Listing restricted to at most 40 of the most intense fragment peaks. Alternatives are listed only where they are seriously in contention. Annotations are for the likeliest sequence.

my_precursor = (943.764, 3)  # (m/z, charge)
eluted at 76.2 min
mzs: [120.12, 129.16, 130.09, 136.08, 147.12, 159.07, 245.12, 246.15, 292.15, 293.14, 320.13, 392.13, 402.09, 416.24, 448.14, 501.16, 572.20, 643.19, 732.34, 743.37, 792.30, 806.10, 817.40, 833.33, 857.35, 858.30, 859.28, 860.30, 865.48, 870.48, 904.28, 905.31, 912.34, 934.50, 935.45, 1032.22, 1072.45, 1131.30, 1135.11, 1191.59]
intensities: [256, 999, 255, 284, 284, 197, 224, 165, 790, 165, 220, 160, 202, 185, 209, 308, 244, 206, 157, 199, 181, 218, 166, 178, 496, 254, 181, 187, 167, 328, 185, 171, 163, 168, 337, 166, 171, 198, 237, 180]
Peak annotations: [(147.12, "y1 +K"), (246.15, "y2 +V"), (416.24, "y4 +LG"), (857.35, "y8"), (817.40, "y14++"), (1135.11, "y19++"), (1191.59, "y20++ +L"), (320.13, "b2 +(cam)-VY"), (448.14, "b3 +Q"), (935.45, "b7-NH3"), (792.30, "b12-H2O++"), (292.15, "a2"), (129.16, "a1 or y1-H2O"), (120.12, "imm F"), (136.08, "imm Y"), (858.30, "y8 isotope")]
Top candidate: (cam)-VYQLDEFEDFEEENKPNDDLGVK
Assignment confidence: 0.35

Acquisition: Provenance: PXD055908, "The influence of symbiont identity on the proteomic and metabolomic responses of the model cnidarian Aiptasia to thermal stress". Species of origin: Exaiptasia diaphana. Conditions of this sample: material: host tissue fraction (symbionts removed). Digestion was done with trypsin. Tandem mass spectra were obtained on Orbitrap Fusion Lumos by means of HCD fragmentation. The fragment scans are low resolution (about ±0.5 m/z).